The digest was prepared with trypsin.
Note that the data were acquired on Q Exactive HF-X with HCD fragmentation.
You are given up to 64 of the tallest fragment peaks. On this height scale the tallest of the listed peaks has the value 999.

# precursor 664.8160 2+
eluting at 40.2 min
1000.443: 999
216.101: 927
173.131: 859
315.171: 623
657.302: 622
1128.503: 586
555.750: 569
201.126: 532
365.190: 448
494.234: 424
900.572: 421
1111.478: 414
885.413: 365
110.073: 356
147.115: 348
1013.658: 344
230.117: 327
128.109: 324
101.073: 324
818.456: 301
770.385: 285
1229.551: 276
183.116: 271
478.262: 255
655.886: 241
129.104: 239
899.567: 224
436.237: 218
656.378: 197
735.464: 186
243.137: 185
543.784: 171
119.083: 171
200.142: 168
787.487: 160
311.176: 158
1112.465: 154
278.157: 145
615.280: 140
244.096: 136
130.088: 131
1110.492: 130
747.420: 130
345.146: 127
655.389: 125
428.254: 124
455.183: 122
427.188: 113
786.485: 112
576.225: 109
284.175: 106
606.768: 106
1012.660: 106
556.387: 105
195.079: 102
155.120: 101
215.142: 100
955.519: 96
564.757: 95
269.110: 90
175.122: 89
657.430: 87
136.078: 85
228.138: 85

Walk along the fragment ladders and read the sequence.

The precursor ion at m/z 664.8160 carries charge 2+, so its neutral mass is 1327.617 Da.

From a start of water plus a proton (19.018), the y ions read from the C-terminal end:
y1 147.115: +128.097 = K
y2 278.157: +131.042 = M
y3 365.190: +87.033 = S
y4 494.234: +129.044 = E
y5 657.302: +163.068 = Y
y6 770.385: +113.083 = L/I
y7 885.413: +115.028 = D
y8 1000.443: +115.030 = D
y9 1128.503: +128.060 = Q
y10 1229.551: +101.048 = T
Whole peptide (MH+) minus the last y ion: 99.07 = V

Peptide match VTQDDLYESMK; calc. mass 1327.597 Da. The steps do not tell L from I, so the letters chosen there are not shown by the ladders.

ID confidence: 99%
Ion assignments:
mz,ion
147.12,y1
278.16,y2
365.19,y3
494.23,y4
657.30,y5
770.39,y6
885.41,y7
1000.44,y8
1128.50,y9
564.76,y9++
1229.55,y10
615.28,y10++
201.13,b2
129.10,y1-H2O
130.09,y1-NH3
1110.49,y9-H2O
1111.48,y9-NH3
555.75,y9-H2O++
606.77,y10-NH3++
183.12,b2-H2O
311.18,b3-H2O
427.19,b4-NH3
173.13,a2
230.12,TQ internal
244.10,QD internal
345.15,TQD internal
101.07,imm Q
136.08,imm Y
Likely interfering peptide: TNVIIETPALKK, charge 2, m/z 663.91; its peaks: b2 216.10, b3 315.17, b4 428.25, y5 556.39, y7 786.49, y8 899.57, y9 1012.66